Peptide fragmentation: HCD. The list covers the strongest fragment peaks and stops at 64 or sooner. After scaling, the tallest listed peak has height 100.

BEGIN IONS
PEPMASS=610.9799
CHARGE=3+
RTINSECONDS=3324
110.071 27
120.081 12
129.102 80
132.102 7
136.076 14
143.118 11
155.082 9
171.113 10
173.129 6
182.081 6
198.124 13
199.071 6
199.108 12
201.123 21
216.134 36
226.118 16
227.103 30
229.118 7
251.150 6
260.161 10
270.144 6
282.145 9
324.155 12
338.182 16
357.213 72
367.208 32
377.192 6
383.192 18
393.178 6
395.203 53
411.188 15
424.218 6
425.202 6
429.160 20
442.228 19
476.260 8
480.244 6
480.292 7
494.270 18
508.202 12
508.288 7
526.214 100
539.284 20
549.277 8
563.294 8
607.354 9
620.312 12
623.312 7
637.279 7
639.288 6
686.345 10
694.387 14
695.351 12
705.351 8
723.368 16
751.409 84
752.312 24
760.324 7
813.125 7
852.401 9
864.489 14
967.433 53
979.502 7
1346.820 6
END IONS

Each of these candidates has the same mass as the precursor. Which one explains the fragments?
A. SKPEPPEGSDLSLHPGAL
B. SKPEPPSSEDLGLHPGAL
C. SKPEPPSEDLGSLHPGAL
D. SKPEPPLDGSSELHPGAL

C
For the b and y ions, the match counts are 12 for A, 11 for B, 16 for C and 10 for D.

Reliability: 99%
Assigned peaks:
110.071	immonium H
132.102	y(1)
143.118	int(LG-CO)
155.082	int(PG)
171.113	int(LG)
173.129	int(SL-CO)
198.124	b(2)-H2O
199.108	b(2)-NH3
201.123	int(SL)
216.134	b(2)
226.118	int(PGA)
227.103	int(PE)
229.118	int(DL)
251.150	int(LH)
260.161	y(3)
270.144	b(5)++
282.145	int(PPS)
324.155	int(PEP)
338.182	int(SLH)
357.213	y(4)
395.203	int(GSLH)
411.188	int(EPPS)
424.218	b(4)-H2O
425.202	b(4)-NH3
429.160	int(PSED)
442.228	b(4)
494.270	y(5)
526.214	int(PPSED)
539.284	b(5)
607.354	y(6)
637.279	int(PEPPSE)
686.345	y(14)-H2O++
694.387	y(7)
695.351	y(14)++
705.351	b(7)-H2O
723.368	b(7)
751.409	y(8)
852.401	b(8)
864.489	y(9)
967.433	b(9)